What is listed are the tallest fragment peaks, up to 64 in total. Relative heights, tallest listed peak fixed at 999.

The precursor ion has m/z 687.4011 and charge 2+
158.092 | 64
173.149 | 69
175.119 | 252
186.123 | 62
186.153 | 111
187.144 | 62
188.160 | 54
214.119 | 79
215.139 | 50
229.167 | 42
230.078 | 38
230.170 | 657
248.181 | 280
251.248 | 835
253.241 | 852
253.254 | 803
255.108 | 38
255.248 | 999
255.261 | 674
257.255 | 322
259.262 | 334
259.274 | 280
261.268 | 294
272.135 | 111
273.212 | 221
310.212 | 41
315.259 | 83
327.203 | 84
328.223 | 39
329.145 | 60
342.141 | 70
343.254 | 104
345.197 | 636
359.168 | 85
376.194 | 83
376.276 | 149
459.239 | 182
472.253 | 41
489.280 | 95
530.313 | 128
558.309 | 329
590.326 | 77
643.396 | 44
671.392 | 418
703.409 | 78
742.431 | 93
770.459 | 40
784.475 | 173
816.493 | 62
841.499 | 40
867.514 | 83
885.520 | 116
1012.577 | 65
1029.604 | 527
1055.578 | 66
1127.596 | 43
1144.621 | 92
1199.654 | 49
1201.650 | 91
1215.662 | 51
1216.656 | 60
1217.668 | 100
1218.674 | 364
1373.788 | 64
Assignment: (+229.16)-N(+0.98)NVLITISNR
Probability correct: 99%
Formula: C56[13C]4H105N16[15N]O19 | Precursor mass error: -0.1 ppm | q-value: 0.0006 | Protein match: Obscurin-RhoGEF (MGAL_10B050380, A0A8B6D3Z8) | Taxon: Mytilus galloprovincialis | Measured neutral mass: 1372.788 Da | Order not fixed by the main ion series: S8-N9
Annotation:
- 175.12: y1 +R
- 376.19: y3 +SN
- 489.28: y4 +I
- 590.33: y5 +T
- 703.41: y6 +I
- 816.49: y7 +L
- 1029.60: y9 +NV
- 345.20: b1 +(+229.16)-N(+0.98)
- 459.24: b2 +N
- 558.31: b3 +V
- 671.39: b4 +L
- 784.48: b5 +I
- 885.52: b6 +T
- 158.09: y1-NH3
- 272.14: y2-NH3
- 359.17: y3-NH3
- 472.25: y4-NH3
- 1012.58: y9-NH3
- 867.51: b6-H2O
- 530.31: a3
- 643.40: a4
- 1373.79: precursor
- 310.21: int. LIT-H2O
- 327.20: int. NVL
- 328.22: int. LIT
- 230.17: tag ion

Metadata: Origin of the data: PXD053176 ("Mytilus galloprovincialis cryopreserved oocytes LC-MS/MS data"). organism=Mytilus galloprovincialis. The sample: material: oocytes; multiplexed conditions: seawater control, DMSO 1.5 M, ethylene glycol 1.5 M, each cryoprotectant with flash freezing or monitored slow freezing; fraction: 4. Protein cleavage by trypsin. Measurements were performed with LTQ Orbitrap Elite as the instrument.